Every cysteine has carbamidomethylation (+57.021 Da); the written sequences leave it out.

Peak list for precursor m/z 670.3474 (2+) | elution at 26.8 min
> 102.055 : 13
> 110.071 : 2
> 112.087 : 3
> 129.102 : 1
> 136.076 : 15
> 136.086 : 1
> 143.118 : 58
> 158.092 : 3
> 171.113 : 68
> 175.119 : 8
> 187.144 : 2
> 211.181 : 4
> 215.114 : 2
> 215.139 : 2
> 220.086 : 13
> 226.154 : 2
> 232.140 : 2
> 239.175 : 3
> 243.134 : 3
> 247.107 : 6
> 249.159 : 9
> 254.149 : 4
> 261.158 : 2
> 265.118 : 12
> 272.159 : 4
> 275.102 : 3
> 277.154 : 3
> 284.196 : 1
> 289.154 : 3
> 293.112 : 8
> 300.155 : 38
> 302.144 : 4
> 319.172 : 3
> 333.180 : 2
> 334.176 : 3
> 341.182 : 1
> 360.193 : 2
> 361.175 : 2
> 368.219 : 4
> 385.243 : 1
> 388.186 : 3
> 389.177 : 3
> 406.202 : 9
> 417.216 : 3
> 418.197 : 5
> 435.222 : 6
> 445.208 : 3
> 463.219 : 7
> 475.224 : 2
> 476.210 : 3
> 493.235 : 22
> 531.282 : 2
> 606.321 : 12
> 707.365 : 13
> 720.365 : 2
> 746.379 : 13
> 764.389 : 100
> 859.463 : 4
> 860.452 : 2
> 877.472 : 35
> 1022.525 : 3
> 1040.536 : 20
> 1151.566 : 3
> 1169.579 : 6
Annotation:
y1 +R	175.12
y8	877.47
b2 +IY	277.15
b3 +E	406.20
b4 +G	463.22
b7 +LTS	764.39
y1-NH3	158.09
y8-H2O	859.46
y8-NH3	860.45
b3-H2O	388.19
b4-H2O	445.21
b7-H2O	746.38
a2	249.16
a4	435.22
internal GLT-H2O	254.15
internal GLT	272.16
internal EGL	300.16
imm E	102.06
imm R-NH3	112.09
imm Y	136.08
Best hit: IYEGLTSTSGRR
ID confidence: moderate
Lower-ranked matches: none
Measured neutral mass: 1338.680 Da

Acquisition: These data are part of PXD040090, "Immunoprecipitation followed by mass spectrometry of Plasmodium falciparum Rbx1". The sample derives from Plasmodium falciparum 3D7. Interaction partners of the Plasmodium falciparum RING-box protein Rbx1 were identified by Myc-Trap immunoprecipitation from parasites episomally expressing myc-tagged PfRbx1. Wild type D10 parasites processed the same way served as the control, with three experiments each. Sample conditions: treatment: Myc-Trap immunoprecipitation; extract: anti-Myc immunoprecipitate eluate. Proteins were subjected to digestion with trypsin. Data were collected with HCD fragmentation on Q Exactive HF.